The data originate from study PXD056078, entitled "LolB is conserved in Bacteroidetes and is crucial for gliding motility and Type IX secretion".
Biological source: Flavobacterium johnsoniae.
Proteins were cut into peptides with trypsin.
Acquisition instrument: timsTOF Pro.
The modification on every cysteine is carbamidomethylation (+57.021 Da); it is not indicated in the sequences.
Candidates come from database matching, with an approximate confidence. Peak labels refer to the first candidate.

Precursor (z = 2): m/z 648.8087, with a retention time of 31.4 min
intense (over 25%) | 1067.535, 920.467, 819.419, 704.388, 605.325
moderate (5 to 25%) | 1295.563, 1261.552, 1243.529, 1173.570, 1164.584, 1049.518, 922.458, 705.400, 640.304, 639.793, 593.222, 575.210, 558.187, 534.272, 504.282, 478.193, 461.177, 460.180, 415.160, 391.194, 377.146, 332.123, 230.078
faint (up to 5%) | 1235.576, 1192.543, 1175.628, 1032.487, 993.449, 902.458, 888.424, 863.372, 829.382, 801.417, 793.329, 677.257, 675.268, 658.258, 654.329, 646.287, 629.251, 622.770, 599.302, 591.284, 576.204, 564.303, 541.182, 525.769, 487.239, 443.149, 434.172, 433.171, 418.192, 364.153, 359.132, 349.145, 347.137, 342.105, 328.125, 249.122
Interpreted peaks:
391.194  y(3) +SER
504.282  y(4) +L
605.325  y(5) +T
704.388  y(6) +V
819.419  y(7) +D
920.467  y(8) +T
1067.535  y(9) +F
534.272  y(9)^2
230.078  b(2) +DN
377.146  b(3) +F
478.193  b(4) +T
593.222  b(5) +D
793.329  b(7) +VT
993.449  b(9) +LS
801.417  y(7)-H2O
902.458  y(8)-H2O
1049.518  y(9)-H2O
359.132  b(3)-H2O
460.180  b(4)-H2O
575.210  b(5)-H2O
675.268  b(6)-NH3
249.122  internal FT
364.153  internal FTD
Call: DNFTDVTLSER (confidence 99%)
Elemental formula: C54H85N15O22 | Matched intensity: 71% | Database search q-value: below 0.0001 | Neutral mass: 1295.603 Da